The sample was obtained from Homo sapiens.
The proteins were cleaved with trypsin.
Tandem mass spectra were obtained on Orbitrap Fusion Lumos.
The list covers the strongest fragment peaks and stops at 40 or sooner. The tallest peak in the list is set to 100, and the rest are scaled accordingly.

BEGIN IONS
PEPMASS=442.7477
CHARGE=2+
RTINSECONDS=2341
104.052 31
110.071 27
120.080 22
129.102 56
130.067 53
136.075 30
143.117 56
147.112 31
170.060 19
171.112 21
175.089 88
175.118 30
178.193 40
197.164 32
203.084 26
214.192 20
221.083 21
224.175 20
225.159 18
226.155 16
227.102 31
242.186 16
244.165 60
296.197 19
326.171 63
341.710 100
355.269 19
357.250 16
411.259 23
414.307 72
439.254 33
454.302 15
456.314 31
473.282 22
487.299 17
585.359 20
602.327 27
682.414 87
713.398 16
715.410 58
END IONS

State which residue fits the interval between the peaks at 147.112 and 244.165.
That is a gap of 97.053, so it matches proline (P) (residue mass 97.053).

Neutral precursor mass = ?
883.481 Da, the result of (m/z minus 1.00728) times 2.

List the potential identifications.
- MAPEVLPK, 99%

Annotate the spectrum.
104.052: imm M, 129.102: y1-H2O, 147.112: y1, 175.089: a2, 203.084: b2, 226.155: y2-H2O, 244.165: y2, 326.171: int PEV, 341.710: y6^2+, 357.250: y3, 439.254: int PEVL, 456.314: y4, 585.359: y5, 682.414: y6

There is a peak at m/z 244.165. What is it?
At m/z 244.165: y2, corresponding to the last 2 residues (PK), charge 1+.